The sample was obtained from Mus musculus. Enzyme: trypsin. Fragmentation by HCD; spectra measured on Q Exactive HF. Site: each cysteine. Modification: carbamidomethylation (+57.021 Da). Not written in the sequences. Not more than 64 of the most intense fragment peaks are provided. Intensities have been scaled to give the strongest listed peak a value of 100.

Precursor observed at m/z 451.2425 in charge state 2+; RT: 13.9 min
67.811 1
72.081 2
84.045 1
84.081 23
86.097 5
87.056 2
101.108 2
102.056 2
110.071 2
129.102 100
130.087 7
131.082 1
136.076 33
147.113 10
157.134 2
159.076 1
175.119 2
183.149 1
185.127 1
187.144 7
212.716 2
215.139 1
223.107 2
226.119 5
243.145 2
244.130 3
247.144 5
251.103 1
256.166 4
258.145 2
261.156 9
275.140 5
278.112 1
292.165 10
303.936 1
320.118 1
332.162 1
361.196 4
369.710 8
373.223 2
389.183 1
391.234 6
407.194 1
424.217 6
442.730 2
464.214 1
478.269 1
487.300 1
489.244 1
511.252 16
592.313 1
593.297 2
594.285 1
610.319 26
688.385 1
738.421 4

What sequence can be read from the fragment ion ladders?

For the precursor at m/z 451.2425 in charge state 2+, the neutral mass is 900.470 Da.

y series, read from the C-terminus, beginning at water plus a proton (19.018):
y1 147.113: +128.095 = K
y2 261.156: +114.043 = N
y3 424.217: +163.061 = Y
y4 511.252: +87.035 = S
y5 610.319: +99.067 = V
y6 738.421: +128.102 = K
From the final y ion to the full peptide (MH+): 163.06 = Y

b series, N-terminal end first, starting from the mass of a proton (1.007):
b2 292.165: +291.158 = maybe K + Y; order not shown
b3 391.234: +99.069 = V
b4 478.269: +87.035 = S
Delta mass, final b ion to full peptide (MH+ minus water): 405.20 = a gap that this step does not resolve

Sequence matched: YKVSYNK (theoretical mass 900.471 Da).

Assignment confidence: 0.99
Fragment matches:
m/z 147.113: y1
m/z 261.156: y2
m/z 424.217: y3
m/z 511.252: y4
m/z 610.319: y5
m/z 738.421: y6
m/z 369.710: y6^2+
m/z 292.165: b2
m/z 391.234: b3
m/z 478.269: b4
m/z 129.102: y1-H2O
m/z 130.087: y1-NH3
m/z 243.145: y2-H2O
m/z 244.130: y2-NH3
m/z 407.194: y3-NH3
m/z 592.313: y5-H2O
m/z 593.297: y5-NH3
m/z 361.196: y6-NH3^2+
m/z 275.140: b2-NH3
m/z 373.223: b3-H2O
m/z 442.730: p-NH3^2+
m/z 223.107: internal SY-CO
m/z 251.103: internal SY
m/z 278.112: internal YN
m/z 464.214: internal VSYN
m/z 72.081: Imm-V
m/z 84.081: Imm-K-NH3
m/z 87.056: Imm-N
m/z 101.108: Imm-K
m/z 136.076: Imm-Y